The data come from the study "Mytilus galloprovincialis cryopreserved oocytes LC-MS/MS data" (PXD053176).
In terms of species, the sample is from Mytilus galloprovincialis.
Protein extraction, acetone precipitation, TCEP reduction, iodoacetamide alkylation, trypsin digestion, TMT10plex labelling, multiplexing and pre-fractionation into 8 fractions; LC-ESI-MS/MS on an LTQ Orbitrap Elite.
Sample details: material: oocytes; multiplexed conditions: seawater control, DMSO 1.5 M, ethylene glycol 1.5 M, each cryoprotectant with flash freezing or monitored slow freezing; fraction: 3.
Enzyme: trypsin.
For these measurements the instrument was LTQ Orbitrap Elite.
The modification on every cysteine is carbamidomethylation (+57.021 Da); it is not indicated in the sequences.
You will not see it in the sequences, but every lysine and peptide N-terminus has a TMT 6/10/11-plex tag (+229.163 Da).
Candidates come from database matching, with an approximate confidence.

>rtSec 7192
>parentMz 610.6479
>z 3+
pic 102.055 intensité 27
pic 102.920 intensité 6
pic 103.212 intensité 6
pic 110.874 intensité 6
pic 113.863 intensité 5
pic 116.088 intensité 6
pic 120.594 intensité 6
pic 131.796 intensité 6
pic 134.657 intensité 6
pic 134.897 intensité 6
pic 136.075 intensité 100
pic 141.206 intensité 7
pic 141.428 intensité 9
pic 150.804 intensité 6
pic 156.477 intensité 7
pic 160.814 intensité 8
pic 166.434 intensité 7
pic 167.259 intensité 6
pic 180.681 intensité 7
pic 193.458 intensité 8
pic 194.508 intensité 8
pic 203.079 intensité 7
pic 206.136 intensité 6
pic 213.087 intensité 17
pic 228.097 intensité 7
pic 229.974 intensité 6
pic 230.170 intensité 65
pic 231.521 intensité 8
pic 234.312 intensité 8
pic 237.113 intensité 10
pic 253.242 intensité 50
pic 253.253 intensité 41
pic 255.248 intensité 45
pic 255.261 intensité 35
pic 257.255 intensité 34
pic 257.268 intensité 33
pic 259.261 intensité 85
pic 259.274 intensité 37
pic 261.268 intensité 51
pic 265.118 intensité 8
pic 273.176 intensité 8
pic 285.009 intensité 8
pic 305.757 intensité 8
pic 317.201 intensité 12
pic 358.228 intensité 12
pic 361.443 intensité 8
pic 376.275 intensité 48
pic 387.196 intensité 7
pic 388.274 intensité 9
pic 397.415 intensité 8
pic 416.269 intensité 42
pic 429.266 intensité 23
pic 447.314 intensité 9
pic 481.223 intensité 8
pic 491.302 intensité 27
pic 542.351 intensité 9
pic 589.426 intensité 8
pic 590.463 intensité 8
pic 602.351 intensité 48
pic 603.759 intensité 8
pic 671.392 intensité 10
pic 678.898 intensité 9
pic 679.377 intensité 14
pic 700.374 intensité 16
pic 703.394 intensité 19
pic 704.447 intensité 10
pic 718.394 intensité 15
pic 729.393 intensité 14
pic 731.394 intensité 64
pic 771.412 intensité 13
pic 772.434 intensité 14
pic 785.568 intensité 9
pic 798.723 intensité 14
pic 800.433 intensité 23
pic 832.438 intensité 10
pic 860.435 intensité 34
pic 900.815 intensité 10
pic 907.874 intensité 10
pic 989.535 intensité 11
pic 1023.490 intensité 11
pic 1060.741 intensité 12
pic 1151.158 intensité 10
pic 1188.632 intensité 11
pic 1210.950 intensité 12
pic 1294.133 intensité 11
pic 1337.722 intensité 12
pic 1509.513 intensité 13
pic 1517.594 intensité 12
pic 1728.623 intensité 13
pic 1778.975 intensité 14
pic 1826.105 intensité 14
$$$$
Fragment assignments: 136.075 [imm Y] | 230.170 [cleaved tag] | 731.394 [b4] | 376.275 [y1] | 602.351 [b3] | 416.269 [b2] | 860.435 [b5] | 102.055 [imm E] | 491.302 [y2] | 703.394 [a4] | 718.394 [y5-H2O] | 679.377 [y4] | 317.201 [b1] | 1023.490 [b6] | 832.438 [a5] | 388.274 [a2]
Candidate sequences:
- SVWEEYAGSTDK - very strong, 99%
Formula: C76[13C]8H126N16[15N]2O27; Matched intensity: 34%; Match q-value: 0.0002; Measured neutral mass: 1828.922 Da